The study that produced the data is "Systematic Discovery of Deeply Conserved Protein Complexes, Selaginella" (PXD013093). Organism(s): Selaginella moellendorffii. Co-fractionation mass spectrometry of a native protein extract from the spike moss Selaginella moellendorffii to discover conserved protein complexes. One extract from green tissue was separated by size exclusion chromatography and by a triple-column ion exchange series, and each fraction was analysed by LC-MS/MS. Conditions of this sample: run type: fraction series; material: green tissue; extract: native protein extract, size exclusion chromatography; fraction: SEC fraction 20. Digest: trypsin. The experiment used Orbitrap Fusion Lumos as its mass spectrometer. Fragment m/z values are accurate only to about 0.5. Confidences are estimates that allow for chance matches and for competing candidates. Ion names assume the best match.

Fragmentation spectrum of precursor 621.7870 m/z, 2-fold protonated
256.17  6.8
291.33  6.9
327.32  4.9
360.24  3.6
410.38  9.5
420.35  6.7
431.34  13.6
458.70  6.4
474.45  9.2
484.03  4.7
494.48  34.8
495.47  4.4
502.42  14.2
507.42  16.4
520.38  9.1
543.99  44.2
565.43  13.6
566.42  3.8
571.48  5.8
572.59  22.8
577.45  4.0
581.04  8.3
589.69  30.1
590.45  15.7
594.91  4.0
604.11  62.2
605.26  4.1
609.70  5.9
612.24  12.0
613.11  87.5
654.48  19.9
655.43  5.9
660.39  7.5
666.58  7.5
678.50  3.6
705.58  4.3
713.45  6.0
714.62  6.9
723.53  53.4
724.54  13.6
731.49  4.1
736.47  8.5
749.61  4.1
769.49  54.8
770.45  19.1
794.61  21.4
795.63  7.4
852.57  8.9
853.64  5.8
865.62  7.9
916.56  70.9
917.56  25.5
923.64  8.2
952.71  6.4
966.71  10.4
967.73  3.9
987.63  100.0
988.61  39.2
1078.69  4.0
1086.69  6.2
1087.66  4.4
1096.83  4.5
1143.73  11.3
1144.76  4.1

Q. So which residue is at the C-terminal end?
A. Lysine, written K.

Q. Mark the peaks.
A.
291.33  y3
327.32  b4
420.35  y4
474.45  b5
494.48  y9²⁺
507.42  y5
543.99  y10²⁺
571.48  b6-H2O
572.59  y11²⁺
613.11  prec-H2O²⁺
654.48  y6
655.43  y6 isotope
736.47  b7
769.49  y7
770.45  y7 isotope
916.56  y8
917.56  y8 isotope
952.71  b9
987.63  y9
988.61  y9 isotope
1078.69  b11-H2O
1086.69  y10
1087.66  y10 isotope
1143.73  y11
1144.76  y11 isotope

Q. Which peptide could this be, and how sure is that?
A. VGVAM[Oxidation]DFSEGSK, 99%